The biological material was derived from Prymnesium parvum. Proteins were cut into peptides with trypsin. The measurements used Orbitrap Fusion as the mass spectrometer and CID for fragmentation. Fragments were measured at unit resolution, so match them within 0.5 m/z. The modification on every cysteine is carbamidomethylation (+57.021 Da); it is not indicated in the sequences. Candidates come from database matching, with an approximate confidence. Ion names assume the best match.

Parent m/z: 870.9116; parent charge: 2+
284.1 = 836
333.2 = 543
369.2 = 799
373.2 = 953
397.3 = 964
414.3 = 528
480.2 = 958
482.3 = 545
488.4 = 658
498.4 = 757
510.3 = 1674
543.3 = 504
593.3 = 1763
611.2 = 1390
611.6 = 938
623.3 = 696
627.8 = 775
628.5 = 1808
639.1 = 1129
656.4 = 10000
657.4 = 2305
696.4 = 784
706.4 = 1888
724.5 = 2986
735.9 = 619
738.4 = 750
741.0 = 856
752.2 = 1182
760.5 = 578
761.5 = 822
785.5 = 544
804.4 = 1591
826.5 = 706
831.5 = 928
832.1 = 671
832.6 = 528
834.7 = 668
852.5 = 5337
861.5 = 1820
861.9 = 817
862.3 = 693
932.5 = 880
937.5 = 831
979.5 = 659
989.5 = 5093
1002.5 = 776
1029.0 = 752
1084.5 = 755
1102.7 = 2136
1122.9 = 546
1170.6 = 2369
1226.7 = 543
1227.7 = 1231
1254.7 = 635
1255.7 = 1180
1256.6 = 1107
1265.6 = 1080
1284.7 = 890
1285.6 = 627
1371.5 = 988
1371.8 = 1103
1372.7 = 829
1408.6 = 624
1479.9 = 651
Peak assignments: y3 +ADK (333.2), y5 +PI (543.3), y8 +FGG (804.4), y9 +Q (932.5), y10 +G (989.5), y11 +I (1102.7), y12 +Y (1265.6), b5 (639.1), b6 +I (752.2), b8 +GQ (937.5), b13 (1408.6), b14 +A (1479.9), a5 (611.2), a6 (724.5), p-H2O²⁺ (861.9)
Candidates, best first:
1. M[Oxidation]AQEYIGQFGGPIADK (prob. 99%)
Matched intensity: 26%; Protein match: glycerol-3-phosphate dehydrogenase (AB1Y20_021276, A0AB34JLL2); Residues: 635-650; Species: Prymnesium parvum; Precursor neutral mass: 1739.809 Da; Residues whose order the peaks leave open: M1-E4, F9-G11, P12-I13, D15-K16